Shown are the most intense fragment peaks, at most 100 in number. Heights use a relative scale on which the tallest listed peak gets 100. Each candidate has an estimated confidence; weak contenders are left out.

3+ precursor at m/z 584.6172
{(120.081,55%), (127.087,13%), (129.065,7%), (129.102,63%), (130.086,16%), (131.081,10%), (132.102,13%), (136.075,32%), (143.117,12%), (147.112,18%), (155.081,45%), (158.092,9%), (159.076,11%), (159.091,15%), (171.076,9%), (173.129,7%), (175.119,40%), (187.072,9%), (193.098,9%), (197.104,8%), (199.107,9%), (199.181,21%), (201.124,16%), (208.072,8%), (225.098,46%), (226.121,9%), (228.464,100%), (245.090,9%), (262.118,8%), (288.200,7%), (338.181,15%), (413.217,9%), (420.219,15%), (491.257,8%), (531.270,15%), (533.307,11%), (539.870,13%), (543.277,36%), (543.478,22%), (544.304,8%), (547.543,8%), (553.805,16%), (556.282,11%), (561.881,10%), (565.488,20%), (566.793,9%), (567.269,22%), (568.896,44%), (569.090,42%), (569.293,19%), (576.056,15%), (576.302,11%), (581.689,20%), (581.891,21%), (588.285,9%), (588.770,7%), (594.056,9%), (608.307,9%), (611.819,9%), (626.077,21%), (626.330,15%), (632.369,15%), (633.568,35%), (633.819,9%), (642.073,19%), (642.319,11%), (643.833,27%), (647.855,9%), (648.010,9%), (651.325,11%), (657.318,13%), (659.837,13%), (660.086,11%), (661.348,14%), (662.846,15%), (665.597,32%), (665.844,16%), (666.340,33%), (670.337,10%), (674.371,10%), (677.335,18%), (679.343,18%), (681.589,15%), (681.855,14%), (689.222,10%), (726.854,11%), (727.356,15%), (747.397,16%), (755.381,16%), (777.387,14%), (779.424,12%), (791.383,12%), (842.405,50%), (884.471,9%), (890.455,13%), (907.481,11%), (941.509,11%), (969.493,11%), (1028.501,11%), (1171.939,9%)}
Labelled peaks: y1-NH3 at 158.092, y1 at 175.119, a2 at 197.104, b2 at 225.098, b3 at 338.181, y4 at 420.219, y9²⁺ at 491.257, y5 at 533.307, y6 at 632.369, y7 at 747.397
Sequences that fit:
1) SHLLNCCPHDVLSGTR (90%)
PTMs: none
Formula: C72H118N24O23S2
Precursor mass error: +3.1 ppm
Bond coverage: 8 of 15
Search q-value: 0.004
From protein: Putative RNA-binding protein Luc7-like 2 (LUC7L2, Q9Y383)
Protein positions: 38-53
Measured neutral mass: 1750.830 Da
Stretches of unproven order: S1-H2, L4-C7, P8-H9, S13-T15

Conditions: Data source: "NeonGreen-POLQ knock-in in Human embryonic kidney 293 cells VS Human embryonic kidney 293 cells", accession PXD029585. This one is from Homo sapiens. Experimental condition: strain: HEK-293T; material: nuclear extract; extract: mNeonGreen-Trap immunoprecipitation. The proteins were cleaved with trypsin. The spectra come from Orbitrap Exploris 480, and fragmentation was by HCD.